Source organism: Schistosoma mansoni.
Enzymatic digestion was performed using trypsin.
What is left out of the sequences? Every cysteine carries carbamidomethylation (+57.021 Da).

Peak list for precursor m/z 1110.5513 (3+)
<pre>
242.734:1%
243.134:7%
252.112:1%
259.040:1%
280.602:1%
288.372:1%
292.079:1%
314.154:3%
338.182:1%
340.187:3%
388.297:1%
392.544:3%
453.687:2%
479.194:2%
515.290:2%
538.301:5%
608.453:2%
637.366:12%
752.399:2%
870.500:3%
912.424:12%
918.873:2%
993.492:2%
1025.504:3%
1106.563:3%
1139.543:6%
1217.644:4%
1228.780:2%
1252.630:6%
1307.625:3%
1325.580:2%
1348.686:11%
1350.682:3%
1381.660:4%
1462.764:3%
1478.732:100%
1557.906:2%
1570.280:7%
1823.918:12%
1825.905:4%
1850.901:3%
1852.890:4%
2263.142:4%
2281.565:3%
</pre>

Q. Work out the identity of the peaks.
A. 338.182 = y2 +YR, 538.301 = y4 +SL, 637.366 = y5 +V, 752.399 = y6 +D, 912.424 = y7 +C, 1025.504 = y8 +L, 1139.543 = y9 +N, 1252.630 = y10 +I, 1381.660 = y11 +E, 1478.732 = y12 +P, 243.134 = b2 +EL, 870.500 = b8, 1217.644 = b11 +PSY, 1348.686 = b12 +M, 292.079 = internal-MC, 340.187 = internal-PEI, 479.194 = internal-PSYM

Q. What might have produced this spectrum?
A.
1. ELITGISRPSYMIMCVPEINLCDVSLYR: 99%

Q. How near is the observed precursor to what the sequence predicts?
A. The theoretical m/z is 1110.5515, which gives an error of -0.2 ppm.

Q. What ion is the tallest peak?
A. Peak at m/z 1478.732, assigned y12: the last 12 residues (PEINLCDVSLYR), charge 1+.